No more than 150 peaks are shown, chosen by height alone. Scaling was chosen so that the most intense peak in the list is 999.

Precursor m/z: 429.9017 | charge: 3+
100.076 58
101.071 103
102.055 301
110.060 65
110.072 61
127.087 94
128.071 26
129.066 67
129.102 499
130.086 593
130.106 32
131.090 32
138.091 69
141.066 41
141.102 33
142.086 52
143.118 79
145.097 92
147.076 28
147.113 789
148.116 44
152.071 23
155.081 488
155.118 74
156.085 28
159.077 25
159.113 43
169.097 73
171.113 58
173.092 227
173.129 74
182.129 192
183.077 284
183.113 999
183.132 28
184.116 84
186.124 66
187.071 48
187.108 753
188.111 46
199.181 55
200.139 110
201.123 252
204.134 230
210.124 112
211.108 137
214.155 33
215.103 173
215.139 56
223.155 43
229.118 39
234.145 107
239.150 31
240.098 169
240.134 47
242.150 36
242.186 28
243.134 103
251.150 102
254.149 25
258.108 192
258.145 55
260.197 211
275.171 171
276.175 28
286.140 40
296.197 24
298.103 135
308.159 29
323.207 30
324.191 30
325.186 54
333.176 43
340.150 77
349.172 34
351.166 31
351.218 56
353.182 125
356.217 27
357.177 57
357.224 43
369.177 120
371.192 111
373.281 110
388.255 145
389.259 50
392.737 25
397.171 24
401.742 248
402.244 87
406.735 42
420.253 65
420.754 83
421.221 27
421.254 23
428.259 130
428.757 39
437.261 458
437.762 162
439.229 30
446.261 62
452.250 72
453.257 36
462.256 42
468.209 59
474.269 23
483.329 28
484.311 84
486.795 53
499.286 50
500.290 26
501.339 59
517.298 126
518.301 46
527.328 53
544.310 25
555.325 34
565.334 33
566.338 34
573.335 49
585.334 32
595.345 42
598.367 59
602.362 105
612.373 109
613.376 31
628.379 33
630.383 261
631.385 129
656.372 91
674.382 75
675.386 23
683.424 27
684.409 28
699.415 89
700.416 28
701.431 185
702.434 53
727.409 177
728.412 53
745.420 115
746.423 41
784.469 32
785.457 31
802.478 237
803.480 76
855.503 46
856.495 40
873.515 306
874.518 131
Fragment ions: 102.055 -> a1, 129.102 -> y1-H2O, 130.086 -> y1-NH3, 130.106 -> y1-H2O M+1, 131.090 -> y1-NH3 M+1, 147.113 -> y1, 148.116 -> y1 M+1, 173.092 -> a2, 183.077 -> b2-H2O, 258.145 -> y2-H2O, 286.140 -> internal ADV, 298.103 -> b3-H2O, 333.176 -> y3, 351.218 -> y6 2+, 357.177 -> internal ADVA, 357.224 -> internal TVR, 392.737 -> y7-H2O 2+, 397.171 -> b4-H2O, 401.742 -> y7 2+, 402.244 -> y7 2+ M+1, 428.259 -> internal ATVR, 437.261 -> y8 2+, 437.762 -> y8 2+ M+1, 446.261 -> y4, 468.209 -> b5-H2O, 486.795 -> y9 2+, 544.310 -> y10 2+, 585.334 -> y5-NH3, 602.362 -> y5, 683.424 -> y6-H2O, 684.409 -> y6-NH3, 701.431 -> y6, 702.434 -> y6 M+1, 784.469 -> y7-H2O, 785.457 -> y7-NH3, 802.478 -> y7, 803.480 -> y7 M+1, 855.503 -> y8-H2O, 856.495 -> y8-NH3, 873.515 -> y8, 874.518 -> y8 M+1
Best match: EADVATVRLGEK [99%]
PTMs: none
Formula: C54H94N16O20
Calculated monoisotopic mass: 1286.6830 Da
Explained intensity: 37%
Bond coverage: 9 of 11
Protein match: Secretogranin-1 (Chgb, P16014)
Protein positions: 320-331
Measured neutral mass: 1286.683 Da
Residues whose order the peaks leave open: E1-A2, G10-E11

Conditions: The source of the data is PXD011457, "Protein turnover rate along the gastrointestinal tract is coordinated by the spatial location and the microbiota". Material from Mus musculus was analysed. Experimental condition: fraction: SAX fraction pH 11. Proteins were proteolysed with trypsin. Frag. method: HCD.